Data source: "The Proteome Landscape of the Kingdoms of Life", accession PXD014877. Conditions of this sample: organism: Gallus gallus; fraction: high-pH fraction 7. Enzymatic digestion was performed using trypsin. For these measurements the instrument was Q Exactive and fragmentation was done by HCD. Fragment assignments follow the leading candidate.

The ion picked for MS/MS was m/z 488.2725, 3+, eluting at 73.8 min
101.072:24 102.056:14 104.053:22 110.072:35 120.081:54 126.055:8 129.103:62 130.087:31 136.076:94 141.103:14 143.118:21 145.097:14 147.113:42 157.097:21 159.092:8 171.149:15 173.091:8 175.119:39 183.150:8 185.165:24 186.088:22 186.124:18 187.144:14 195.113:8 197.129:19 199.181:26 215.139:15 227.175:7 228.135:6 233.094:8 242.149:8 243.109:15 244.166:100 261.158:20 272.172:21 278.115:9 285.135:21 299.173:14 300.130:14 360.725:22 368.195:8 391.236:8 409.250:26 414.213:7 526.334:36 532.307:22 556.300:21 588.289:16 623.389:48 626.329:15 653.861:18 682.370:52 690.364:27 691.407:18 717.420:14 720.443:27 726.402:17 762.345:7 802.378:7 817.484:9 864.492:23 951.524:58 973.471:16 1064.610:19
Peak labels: y1 at 147.113, y5 at 532.307, y6 at 717.420, y7 at 864.492, y8 at 951.524, y9 at 1064.610, y12++ at 653.861, y13++ at 682.370, b2 at 157.097, y1-NH3 at 130.087, a2 at 129.103, a3 at 186.124, int. GGQ at 243.109, int. GQL at 299.173, int. GGGQ at 300.130, immonium Q at 101.072, immonium F at 120.081
Top hit: VGGGQLSFK(+57.02)GQSLK (75%)